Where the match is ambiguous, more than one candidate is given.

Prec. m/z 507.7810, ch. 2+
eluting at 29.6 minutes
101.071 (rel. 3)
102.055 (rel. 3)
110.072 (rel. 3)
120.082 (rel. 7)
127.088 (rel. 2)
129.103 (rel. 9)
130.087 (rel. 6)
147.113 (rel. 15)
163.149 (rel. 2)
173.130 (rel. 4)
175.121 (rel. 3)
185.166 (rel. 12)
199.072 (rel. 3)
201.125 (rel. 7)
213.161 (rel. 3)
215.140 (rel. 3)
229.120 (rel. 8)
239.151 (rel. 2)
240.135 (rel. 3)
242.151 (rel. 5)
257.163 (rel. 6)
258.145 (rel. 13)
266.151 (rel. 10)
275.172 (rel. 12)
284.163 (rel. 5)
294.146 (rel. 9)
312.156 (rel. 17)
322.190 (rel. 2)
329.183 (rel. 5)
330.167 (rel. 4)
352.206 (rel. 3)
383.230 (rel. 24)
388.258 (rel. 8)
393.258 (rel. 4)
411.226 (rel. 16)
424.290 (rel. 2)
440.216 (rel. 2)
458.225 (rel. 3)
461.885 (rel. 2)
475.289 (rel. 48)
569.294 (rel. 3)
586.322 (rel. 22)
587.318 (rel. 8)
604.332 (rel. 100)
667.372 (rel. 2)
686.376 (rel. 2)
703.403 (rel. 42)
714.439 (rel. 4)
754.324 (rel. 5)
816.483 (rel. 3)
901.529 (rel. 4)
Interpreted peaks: [(101.071, "immonium Q"), (102.055, "immonium E"), (129.103, "y1-H2O"), (130.087, "y1-NH3"), (147.113, "y1"), (173.130, "int(SL-CO)"), (185.166, "int(LV-CO)"), (199.072, "b2"), (201.125, "int(SL)"), (213.161, "int(LV)"), (229.120, "int(VE)"), (242.151, "int(LQ)"), (257.163, "y2-H2O"), (258.145, "y2-NH3"), (275.172, "y2"), (284.163, "a3"), (294.146, "b3-H2O"), (312.156, "b3"), (329.183, "int(SLQ)"), (330.167, "int(ESL)"), (352.206, "y6^2"), (383.230, "a4"), (388.258, "y3"), (411.226, "b4"), (458.225, "int(ESLQ)"), (475.289, "y4"), (586.322, "y5-H2O"), (604.332, "y5"), (686.376, "y6-NH3"), (703.403, "y6"), (816.483, "y7")]
Candidates:
* [Gln->pyro-Glu]-QSLVESLQK 0.99
Modifications: cyclisation to pyroglutamate on the N-terminus; Theoretical neutral mass: 1013.5393 Da; Precursor error: +8.0 ppm; Explained intensity: 86%; Bond coverage: 7 of 8; Protein match: Formate dehydrogenase subunit beta (SAMN02745219_00997, A0A1M6DTW8); Measured neutral mass: 1013.547 Da; Residues the ladder does not order: Q1-S2

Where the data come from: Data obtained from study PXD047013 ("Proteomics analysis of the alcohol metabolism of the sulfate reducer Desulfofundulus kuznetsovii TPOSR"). Source organism: Desulfofundulus sp. TPOSR. Sample conditions: strain: TPOSR (DSM 110707); genome: GCF_011393055.1; material: cells; treatment: lactate (20 mM) as electron donor; time: mid-exponential phase. The protease here was trypsin. Data were collected with HCD fragmentation on Orbitrap Exploris 480.